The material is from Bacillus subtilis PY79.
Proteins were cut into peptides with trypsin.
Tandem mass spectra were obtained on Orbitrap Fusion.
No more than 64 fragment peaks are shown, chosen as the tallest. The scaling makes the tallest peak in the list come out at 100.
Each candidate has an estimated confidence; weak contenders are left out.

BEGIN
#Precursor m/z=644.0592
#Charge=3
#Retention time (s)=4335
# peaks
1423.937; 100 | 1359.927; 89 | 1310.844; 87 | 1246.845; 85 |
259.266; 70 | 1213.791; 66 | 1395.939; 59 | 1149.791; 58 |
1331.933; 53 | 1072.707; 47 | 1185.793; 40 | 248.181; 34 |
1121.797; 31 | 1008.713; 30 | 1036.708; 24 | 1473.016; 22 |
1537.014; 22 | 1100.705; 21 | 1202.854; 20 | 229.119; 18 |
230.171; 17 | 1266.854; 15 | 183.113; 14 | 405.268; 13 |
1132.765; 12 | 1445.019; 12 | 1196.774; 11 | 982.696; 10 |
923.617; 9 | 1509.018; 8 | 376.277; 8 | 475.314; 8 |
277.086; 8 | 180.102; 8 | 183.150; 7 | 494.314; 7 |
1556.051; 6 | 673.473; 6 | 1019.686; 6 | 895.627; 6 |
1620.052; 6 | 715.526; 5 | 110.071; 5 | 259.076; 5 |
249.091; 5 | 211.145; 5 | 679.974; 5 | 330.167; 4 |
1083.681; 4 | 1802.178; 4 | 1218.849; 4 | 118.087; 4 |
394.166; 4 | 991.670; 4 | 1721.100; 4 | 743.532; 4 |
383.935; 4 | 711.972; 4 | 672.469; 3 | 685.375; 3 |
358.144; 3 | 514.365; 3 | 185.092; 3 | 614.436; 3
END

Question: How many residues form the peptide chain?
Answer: Number of residues: 12.

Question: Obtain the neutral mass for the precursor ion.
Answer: It is 1929.156 Da, since (m/z − 1.00728) × 3 gives that value.

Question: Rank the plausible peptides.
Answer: [TMT6plex]-RK[TMT6plex]PM[Oxidation]IIPIIM[Oxidation]EV
How sure: very strong, 99%
Alternatives: none

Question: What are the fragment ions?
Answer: 118.09: y_1 +V, 394.17: y_3 +M[Oxidation]E, 743.53: b_2 +[TMT6plex]-RK[TMT6plex], 494.31: b_4++ +PM[Oxidation], 1100.71: b_5 +I, 1213.79: b_6 +I, 1310.84: b_7 +P, 1423.94: b_8 +I, 1537.01: b_9 +I, 229.12: y_2-H2O, 330.17: y_3-CH4SO, 923.62: b_4-CH4SO, 1036.71: b_5-CH4SO, 1083.68: b_5-NH3, 1149.79: b_6-CH4SO, 1196.77: b_6-NH3, 1246.85: b_7-CH4SO, 1359.93: b_8-CH4SO, 1473.02: b_9-CH4SO, 1620.05: b_10-CH4SO, 1072.71: a_5, 1185.79: a_6, 1395.94: a_8, 1509.02: a_9, 230.17: whole tag

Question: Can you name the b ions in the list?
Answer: b2, b4, b5, b6, b7, b8 and b9.

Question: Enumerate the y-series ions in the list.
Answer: y1 and y3.